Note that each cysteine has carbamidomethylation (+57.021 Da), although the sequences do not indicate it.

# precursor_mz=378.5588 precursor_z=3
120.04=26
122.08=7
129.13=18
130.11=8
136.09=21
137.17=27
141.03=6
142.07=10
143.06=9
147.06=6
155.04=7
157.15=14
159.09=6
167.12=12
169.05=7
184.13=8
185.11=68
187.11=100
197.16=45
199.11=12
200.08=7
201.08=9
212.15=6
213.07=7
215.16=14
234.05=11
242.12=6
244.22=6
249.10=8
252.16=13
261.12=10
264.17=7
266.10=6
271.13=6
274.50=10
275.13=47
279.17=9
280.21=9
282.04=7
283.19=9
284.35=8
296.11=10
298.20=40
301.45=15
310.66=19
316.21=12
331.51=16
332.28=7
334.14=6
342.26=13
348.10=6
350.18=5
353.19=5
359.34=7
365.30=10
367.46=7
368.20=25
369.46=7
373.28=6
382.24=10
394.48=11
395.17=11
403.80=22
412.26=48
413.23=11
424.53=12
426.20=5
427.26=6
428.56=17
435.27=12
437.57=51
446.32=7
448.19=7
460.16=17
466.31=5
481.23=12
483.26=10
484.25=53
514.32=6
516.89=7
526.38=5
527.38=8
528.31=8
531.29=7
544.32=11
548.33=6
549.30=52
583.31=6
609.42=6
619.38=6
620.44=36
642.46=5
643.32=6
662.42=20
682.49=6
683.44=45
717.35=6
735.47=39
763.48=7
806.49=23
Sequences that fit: {"TLLADK[Label:13C(6)15N(2)]GEIR[Label:13C(6)15N(4)]": "99%"}
Modifications: a heavy SILAC label on K6 and a heavy SILAC label on R10
Theoretical neutral mass: 1132.6571 Da
Mass error: -2.2 ppm
Backbone bonds with an ion: 9 of 9
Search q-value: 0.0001
Residues whose order the peaks leave open: none
Assigned peaks:
m/z 167.12: y1-H2O+
m/z 185.11: y1+
m/z 187.11: a2+
m/z 197.16: b2-H2O+
m/z 215.16: b2+
m/z 280.21: y2-H2O+
m/z 298.20: y2+
m/z 310.66: y5++
m/z 368.20: y6++
m/z 403.80: y7++
m/z 427.26: y3+
m/z 484.25: y4+
m/z 514.32: b5+
m/z 516.89: y9++
m/z 620.44: y5+
m/z 735.47: y6+
m/z 806.49: y7+

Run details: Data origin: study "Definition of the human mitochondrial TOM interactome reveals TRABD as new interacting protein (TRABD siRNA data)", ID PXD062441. In terms of species, the sample is from Homo sapiens. Experimental condition: strain: HEK293 Flp-In T-REx; material: whole cell lysate; medium: SILAC DMEM high glucose with 10% dialyzed FBS; time: 72 h after siRNA transfection; silac mix: TRABD siRNA versus non-targeting siRNA. Proteins were cut into peptides with trypsin. The instrument in this experiment was Orbitrap Ascend; ions were fragmented by HCD. Fragment masses are of low resolution, good to about 0.5 m/z.